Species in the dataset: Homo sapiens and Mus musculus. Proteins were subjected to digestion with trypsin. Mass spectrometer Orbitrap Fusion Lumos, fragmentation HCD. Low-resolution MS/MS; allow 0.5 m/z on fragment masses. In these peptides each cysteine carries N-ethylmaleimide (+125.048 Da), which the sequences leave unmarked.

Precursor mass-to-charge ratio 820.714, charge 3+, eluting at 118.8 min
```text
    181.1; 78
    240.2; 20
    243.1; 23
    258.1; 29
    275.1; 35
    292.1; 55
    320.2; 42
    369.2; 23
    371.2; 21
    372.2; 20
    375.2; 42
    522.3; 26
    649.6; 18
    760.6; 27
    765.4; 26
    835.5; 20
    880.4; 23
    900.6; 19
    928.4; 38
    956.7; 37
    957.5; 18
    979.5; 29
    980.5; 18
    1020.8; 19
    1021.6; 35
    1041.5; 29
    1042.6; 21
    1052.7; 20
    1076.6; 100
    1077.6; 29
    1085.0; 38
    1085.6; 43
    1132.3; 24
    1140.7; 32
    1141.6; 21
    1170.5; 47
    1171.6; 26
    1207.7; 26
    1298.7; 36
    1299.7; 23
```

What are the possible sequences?
YQQELEEEIKELYENFCK
Confidence in the match: secure, 99%

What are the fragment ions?
275.1	b2-NH3 or b4²⁺
292.1	b2
375.2	y2
522.3	y3
649.6	y9²⁺
765.4	y5
835.5	y12²⁺
928.4	y6
956.7	y14²⁺
1020.8	y15²⁺
1041.5	y7
1042.6	y7 M+1
1085.0	y16²⁺
1170.5	y8
1171.6	y8 M+1
1298.7	y9
1299.7	y9 M+1

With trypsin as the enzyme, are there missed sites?
Cleavage was missed after K10, for a total of 1.

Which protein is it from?
Atlastin-3 (ATL3, Q6DD88, Homo sapiens), residues 413 to 430 (shared; other genes: 1).